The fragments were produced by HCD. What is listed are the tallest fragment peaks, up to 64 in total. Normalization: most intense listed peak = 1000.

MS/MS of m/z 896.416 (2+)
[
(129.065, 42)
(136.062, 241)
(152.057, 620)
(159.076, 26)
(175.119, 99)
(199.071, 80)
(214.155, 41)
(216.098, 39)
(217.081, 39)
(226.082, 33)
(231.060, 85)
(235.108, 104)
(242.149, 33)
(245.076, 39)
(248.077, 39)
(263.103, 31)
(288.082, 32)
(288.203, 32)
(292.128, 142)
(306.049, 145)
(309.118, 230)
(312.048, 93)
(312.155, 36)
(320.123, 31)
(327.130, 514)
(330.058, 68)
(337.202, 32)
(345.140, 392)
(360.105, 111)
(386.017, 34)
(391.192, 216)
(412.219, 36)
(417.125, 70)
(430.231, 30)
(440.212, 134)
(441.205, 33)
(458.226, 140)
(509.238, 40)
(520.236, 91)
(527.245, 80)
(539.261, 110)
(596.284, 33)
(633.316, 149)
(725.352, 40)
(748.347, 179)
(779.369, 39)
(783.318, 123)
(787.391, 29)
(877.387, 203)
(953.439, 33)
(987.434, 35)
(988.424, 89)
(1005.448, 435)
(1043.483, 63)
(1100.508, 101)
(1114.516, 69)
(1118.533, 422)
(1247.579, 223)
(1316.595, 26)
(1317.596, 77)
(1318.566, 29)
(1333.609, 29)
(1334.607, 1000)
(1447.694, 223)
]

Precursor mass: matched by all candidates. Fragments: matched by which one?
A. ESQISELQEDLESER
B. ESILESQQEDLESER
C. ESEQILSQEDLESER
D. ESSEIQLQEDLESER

Answer: A

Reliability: confident
Interpreted peaks:
175.119,y1
391.192,y3
520.236,y4
633.316,y5
748.347,y6
877.387,y7
1005.448,y8
1118.533,y9
1247.579,y10
1334.607,y11
1447.694,y12
217.081,b2
345.140,b3
458.226,b4
787.391,b7
987.434,y8-18
988.424,y8-17
1100.508,y9-18
1316.595,y11-18
1317.596,y11-17
779.369,y13-18^2
199.071,b2-18
327.130,b3-18
440.212,b4-18
527.245,b5-18
430.231,a4
214.155,internal QI-28
216.098,internal SQ
242.149,internal QI
245.076,internal ED